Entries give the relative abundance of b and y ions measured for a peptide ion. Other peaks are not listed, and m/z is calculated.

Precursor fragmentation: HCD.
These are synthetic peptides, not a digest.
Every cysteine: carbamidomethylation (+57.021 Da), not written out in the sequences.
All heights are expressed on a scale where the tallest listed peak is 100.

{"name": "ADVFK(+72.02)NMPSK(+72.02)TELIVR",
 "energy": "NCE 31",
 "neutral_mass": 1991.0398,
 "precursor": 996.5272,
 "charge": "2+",
 "ions": [
  {"mz": 175.119, "intensity": 31, "annotation": "y(1)"},
  {"mz": 187.071, "intensity": 3, "annotation": "b(2)"},
  {"mz": 274.187, "intensity": 10, "annotation": "y(2)"},
  {"mz": 286.140, "intensity": 40, "annotation": "b(3)"},
  {"mz": 387.271, "intensity": 6, "annotation": "y(3)"},
  {"mz": 433.208, "intensity": 5, "annotation": "b(4)"},
  {"mz": 488.234, "intensity": 7, "annotation": "b(8)^2+"},
  {"mz": 500.355, "intensity": 3, "annotation": "y(4)"},
  {"mz": 509.301, "intensity": 1, "annotation": "y(8)^2+"},
  {"mz": 557.827, "intensity": 5, "annotation": "y(9)^2+"},
  {"mz": 623.347, "intensity": 5, "annotation": "y(10)^2+"},
  {"mz": 633.324, "intensity": 18, "annotation": "b(5)"},
  {"mz": 680.369, "intensity": 1, "annotation": "y(11)^2+"},
  {"mz": 730.446, "intensity": 9, "annotation": "y(6)"},
  {"mz": 747.367, "intensity": 13, "annotation": "b(6)"},
  {"mz": 780.427, "intensity": 4, "annotation": "y(12)^2+"},
  {"mz": 878.408, "intensity": 13, "annotation": "b(7)"},
  {"mz": 903.495, "intensity": 14, "annotation": "y(14)^2+"},
  {"mz": 930.562, "intensity": 5, "annotation": "y(7)"},
  {"mz": 1017.594, "intensity": 3, "annotation": "y(8)"},
  {"mz": 1114.647, "intensity": 100, "annotation": "y(9)"},
  {"mz": 1245.687, "intensity": 32, "annotation": "y(10)"},
  {"mz": 1359.730, "intensity": 40, "annotation": "y(11)"},
  {"mz": 1363.656, "intensity": 1, "annotation": "b(11)"},
  {"mz": 1559.846, "intensity": 15, "annotation": "y(12)"}
]}

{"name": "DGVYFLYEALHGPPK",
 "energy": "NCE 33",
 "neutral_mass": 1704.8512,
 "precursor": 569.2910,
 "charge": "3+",
 "ions": [
  {"mz": 147.113, "intensity": 17, "annotation": "y(1)"},
  {"mz": 171.113, "intensity": 3, "annotation": "y(3)^2+"},
  {"mz": 173.056, "intensity": 31, "annotation": "b(2)"},
  {"mz": 244.166, "intensity": 16, "annotation": "y(2)"},
  {"mz": 268.153, "intensity": 4, "annotation": "y(5)^2+"},
  {"mz": 272.124, "intensity": 51, "annotation": "b(3)"},
  {"mz": 341.218, "intensity": 39, "annotation": "y(3)"},
  {"mz": 360.214, "intensity": 5, "annotation": "y(7)^2+"},
  {"mz": 398.240, "intensity": 66, "annotation": "y(4)"},
  {"mz": 424.735, "intensity": 3, "annotation": "y(8)^2+"},
  {"mz": 506.267, "intensity": 36, "annotation": "y(9)^2+"},
  {"mz": 535.299, "intensity": 36, "annotation": "y(5)"},
  {"mz": 562.809, "intensity": 31, "annotation": "y(10)^2+"},
  {"mz": 636.343, "intensity": 17, "annotation": "y(11)^2+"},
  {"mz": 648.383, "intensity": 16, "annotation": "y(6)"},
  {"mz": 717.874, "intensity": 14, "annotation": "y(12)^2+"},
  {"mz": 719.420, "intensity": 49, "annotation": "y(7)"},
  {"mz": 848.462, "intensity": 64, "annotation": "y(8)"},
  {"mz": 1011.526, "intensity": 100, "annotation": "y(9)"},
  {"mz": 1124.610, "intensity": 48, "annotation": "y(10)"},
  {"mz": 1271.678, "intensity": 6, "annotation": "y(11)"}
]}

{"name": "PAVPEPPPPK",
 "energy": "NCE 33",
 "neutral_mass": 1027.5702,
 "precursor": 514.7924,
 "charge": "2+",
 "ions": [
  {"mz": 147.113, "intensity": 12, "annotation": "y(1)"},
  {"mz": 169.097, "intensity": 40, "annotation": "b(2)"},
  {"mz": 244.166, "intensity": 1, "annotation": "y(2)"},
  {"mz": 268.166, "intensity": 1, "annotation": "b(3)"},
  {"mz": 341.218, "intensity": 1, "annotation": "y(3)"},
  {"mz": 365.218, "intensity": 2, "annotation": "b(4)"},
  {"mz": 430.747, "intensity": 56, "annotation": "y(8)^2+"},
  {"mz": 438.271, "intensity": 1, "annotation": "y(4)"},
  {"mz": 466.266, "intensity": 3, "annotation": "y(9)^2+"},
  {"mz": 664.366, "intensity": 100, "annotation": "y(6)"},
  {"mz": 785.419, "intensity": 1, "annotation": "b(8)"},
  {"mz": 860.488, "intensity": 82, "annotation": "y(8)"},
  {"mz": 931.525, "intensity": 14, "annotation": "y(9)"}
]}